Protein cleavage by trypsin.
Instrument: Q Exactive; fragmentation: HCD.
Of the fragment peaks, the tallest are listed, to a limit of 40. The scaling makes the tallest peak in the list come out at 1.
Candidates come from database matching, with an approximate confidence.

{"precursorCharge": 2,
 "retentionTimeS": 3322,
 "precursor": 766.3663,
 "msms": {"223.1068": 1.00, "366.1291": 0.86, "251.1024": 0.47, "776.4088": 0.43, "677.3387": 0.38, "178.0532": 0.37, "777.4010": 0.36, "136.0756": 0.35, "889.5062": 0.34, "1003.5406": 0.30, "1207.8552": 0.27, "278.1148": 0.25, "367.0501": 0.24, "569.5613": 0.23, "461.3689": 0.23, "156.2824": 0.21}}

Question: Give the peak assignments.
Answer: {"136.0756": "immonium Y", "223.1068": "a2", "251.1024": "b2", "278.1148": "internal-YN", "366.1291": "b3", "677.3387": "y6", "776.4088": "y7", "889.5062": "y8", "1003.5406": "y9"}

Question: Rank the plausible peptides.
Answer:
* SYDYNLVDKSAEK, probability 99%